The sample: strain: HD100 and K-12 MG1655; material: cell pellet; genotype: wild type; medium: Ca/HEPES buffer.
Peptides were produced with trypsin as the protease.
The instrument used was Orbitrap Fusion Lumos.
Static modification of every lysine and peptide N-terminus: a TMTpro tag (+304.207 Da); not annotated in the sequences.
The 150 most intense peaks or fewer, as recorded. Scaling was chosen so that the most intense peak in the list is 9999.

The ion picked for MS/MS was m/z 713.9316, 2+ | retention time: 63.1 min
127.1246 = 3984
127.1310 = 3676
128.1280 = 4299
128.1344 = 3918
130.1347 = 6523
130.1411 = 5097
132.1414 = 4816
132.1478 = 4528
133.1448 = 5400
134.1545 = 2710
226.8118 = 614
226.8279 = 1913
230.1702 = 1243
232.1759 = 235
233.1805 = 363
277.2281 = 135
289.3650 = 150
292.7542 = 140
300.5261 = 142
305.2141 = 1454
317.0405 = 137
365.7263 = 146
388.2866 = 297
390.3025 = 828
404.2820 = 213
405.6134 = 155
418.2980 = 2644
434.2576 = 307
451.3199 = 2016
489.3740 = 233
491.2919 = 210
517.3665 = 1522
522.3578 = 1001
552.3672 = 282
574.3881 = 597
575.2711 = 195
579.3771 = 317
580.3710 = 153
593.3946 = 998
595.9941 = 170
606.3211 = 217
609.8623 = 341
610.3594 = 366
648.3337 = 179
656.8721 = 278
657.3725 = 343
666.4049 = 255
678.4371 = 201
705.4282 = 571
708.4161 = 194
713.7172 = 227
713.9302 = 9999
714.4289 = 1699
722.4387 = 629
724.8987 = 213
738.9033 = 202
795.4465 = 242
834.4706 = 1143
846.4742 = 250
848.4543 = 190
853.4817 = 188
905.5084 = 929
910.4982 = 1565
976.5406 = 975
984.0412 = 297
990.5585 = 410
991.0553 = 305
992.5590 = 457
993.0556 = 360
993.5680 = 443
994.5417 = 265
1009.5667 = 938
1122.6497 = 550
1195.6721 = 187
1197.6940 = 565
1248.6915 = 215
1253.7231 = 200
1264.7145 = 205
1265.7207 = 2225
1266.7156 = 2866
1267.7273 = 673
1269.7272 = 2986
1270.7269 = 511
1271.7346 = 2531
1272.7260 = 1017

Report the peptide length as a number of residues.
Residue count: 8.

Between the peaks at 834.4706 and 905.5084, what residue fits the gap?
Observed 71.0378, residue mass 71.0371, matched to alanine (A).

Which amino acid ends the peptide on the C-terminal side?
That is lysine (K).

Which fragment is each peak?
127.1246 reporter ion, 127.1310 reporter ion, 128.1280 reporter ion, 128.1344 reporter ion, 130.1347 reporter ion, 130.1411 reporter ion, 132.1414 reporter ion, 132.1478 reporter ion, 133.1448 reporter ion, 134.1545 reporter ion, 305.2141 whole tag, 390.3025 a1, 418.2980 b1, 451.3199 y1, 489.3740 a2, 517.3665 b2, 522.3578 y2, 574.3881 b3, 593.3946 y3, 705.4282 b4, 713.9302 parent(2+), 714.4289 parent(2+) 13C, 722.4387 y4, 834.4706 b5, 853.4817 y5, 905.5084 b6, 910.4982 y6, 976.5406 b7, 1009.5667 y7

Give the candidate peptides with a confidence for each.
#1 LVGMEAAK, probability 0.99

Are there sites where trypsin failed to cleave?
No.

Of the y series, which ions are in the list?
y1, y2, y3, y4, y5, y6 and y7.

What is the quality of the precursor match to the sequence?
Calculation gives m/z 713.9328, hence an error of -1.7 ppm.